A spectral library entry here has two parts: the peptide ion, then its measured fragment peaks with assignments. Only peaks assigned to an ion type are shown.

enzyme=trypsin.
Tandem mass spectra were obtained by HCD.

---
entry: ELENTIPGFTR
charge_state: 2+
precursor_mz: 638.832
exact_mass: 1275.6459
mz: [102.055,120.081,155.082,175.119,198.088,215.139,216.098,225.124,226.083,243.134,244.093,259.140,276.167,289.159,302.150,327.130,345.141,354.166,372.177,403.198,406.209,468.210,480.257,559.301,560.283,569.257,577.310,587.267,690.394,791.442,887.475,888.459,905.485,1016.518,1017.501,1034.528]
intensity: [10.1,2.6,2.1,6.3,3.7,30.8,4.7,6.9,3.6,8.7,4.2,1.4,2.1,2.7,2.3,7.0,3.2,2.5,1.7,1.5,1.1,1.1,3.8,1.2,9.8,7.8,100.0,1.7,16.4,13.5,2.5,4.6,21.3,3.8,3.9,18.2]
assignment: ["a1","immonium F","internal PG","y1","internal NT-H2O","a2","internal NT","b2-H2O","internal EN-H2O","b2","internal EN","y2-NH3","y2","y5(2+)","internal PGF","internal ENT-H2O","internal ENT","b3-H2O","b3","internal PGFT","y3-NH3","b4-H2O","y4","y5-H2O","y5-NH3","b5-H2O","y5","b5","y6","y7","y8-H2O","y8-NH3","y8","y9-H2O","y9-NH3","y9"]
How sure: 0.99

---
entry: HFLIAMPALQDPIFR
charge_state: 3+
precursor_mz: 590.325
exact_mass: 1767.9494
mz: [101.071,104.053,110.071,120.081,141.102,157.133,158.093,169.097,175.119,183.149,185.128,211.144,213.087,242.150,244.093,257.140,261.159,266.666,282.181,285.135,305.161,322.188,326.170,357.198,358.213,374.243,379.203,380.208,398.219,405.720,410.239,435.272,436.234,445.282,483.309,511.303,515.296,525.267,528.796,532.325,554.344,582.340,630.323,647.351,685.387,713.381,757.403,758.381,775.410,810.437,881.471,888.495,942.504,959.530,994.555,1039.557,1056.583]
intensity: [5.1,18.3,16.3,7.3,11.7,1.9,1.7,17.0,14.3,3.2,1.1,3.0,1.3,3.4,3.3,5.5,1.7,5.1,5.3,16.3,4.5,5.4,1.3,1.3,1.0,1.8,1.6,10.1,10.4,1.3,1.9,3.2,1.2,1.7,4.4,11.8,4.4,3.8,3.5,100.0,4.3,36.8,1.8,16.1,5.6,45.1,1.4,5.9,26.8,1.8,12.6,19.3,1.0,11.9,1.5,1.5,13.2]
assignment: ["immonium Q","immonium M","immonium H","immonium F","internal PA-CO","internal IA-CO","y1-NH3","internal PA","y1","internal PI-CO","internal IA","internal PI","internal DP","internal LQ","internal QD","a2","internal FL","y4(2+)","internal PAL","b2","y2-NH3","y2","internal DPI","b6(2+)","internal PIF","internal FLI","y6-H2O(2+)","b3-H2O","b3","b7(2+)","internal PALQ","y3","y7-NH3(2+)","internal FLIA","a4","b4","y4-NH3","internal PALQD","y9(2+)","y4","a5","b5","y5-NH3","y5","a6","b6","y6-H2O","y6-NH3","y6","b7","b8","y7","y8-NH3","y8","b9","y9-NH3","y9"]
How sure: 0.99

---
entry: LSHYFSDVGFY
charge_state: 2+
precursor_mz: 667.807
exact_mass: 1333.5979
mz: [110.071,120.081,136.076,177.102,182.081,205.097,225.099,273.135,301.130,311.139,320.172,329.150,338.183,388.162,425.691,448.198,473.251,501.246,513.198,535.231,620.319,648.314,717.336,735.347,832.363,850.374,921.452,931.432,949.442,978.469,988.454,1006.464,1125.538,1153.532]
intensity: [9.7,100.0,23.4,15.6,26.9,3.7,2.2,1.9,4.0,1.0,5.0,7.4,13.5,2.8,1.5,1.2,5.3,9.2,1.0,1.9,2.2,6.3,1.9,2.7,4.2,18.0,2.5,2.2,3.9,3.4,3.7,15.4,1.1,1.3]
assignment: ["immonium H","immonium F","immonium Y","internal GF-CO","y1","internal GF","internal SH","internal HY-CO","internal HY","y2-H2O","b3-H2O","y2","b3","internal SHY","b7(2+)","internal HYF","a4","b4","internal YFSD","internal SHYF","a5","b5","b6-H2O","b6","b7-H2O","b7","a8","b8-H2O","b8","a9","b9-H2O","b9","a10","b10"]
How sure: 0.99

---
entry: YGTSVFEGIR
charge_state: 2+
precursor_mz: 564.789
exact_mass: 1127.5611
mz: [120.081,131.082,136.076,158.092,159.077,161.092,171.077,175.119,189.087,193.097,221.092,271.176,277.119,304.129,322.140,328.198,345.225,391.162,456.256,457.241,474.270,490.230,604.311,621.336,720.405,789.427,807.437,890.479,908.484,947.496,965.505]
intensity: [4.1,1.1,100.0,3.2,3.8,3.0,3.5,13.0,3.1,27.5,26.0,1.5,1.7,2.8,4.9,2.5,16.0,5.0,1.3,1.4,11.0,1.3,2.3,57.5,27.9,2.9,37.9,1.5,18.7,9.2,36.1]
assignment: ["immonium F","internal GT-CO","immonium Y","y1-NH3","internal GT","internal TS-CO","internal TS-H2O","y1","internal TS","a2","b2","y2-NH3","internal FE","b3-H2O","b3","y3-NH3","y3","b4-H2O","y4-H2O","y4-NH3","y4","b5-H2O","y5-NH3","y5","y6","y7-H2O","y7","y8-H2O","y8","y9-H2O","y9"]
How sure: 0.99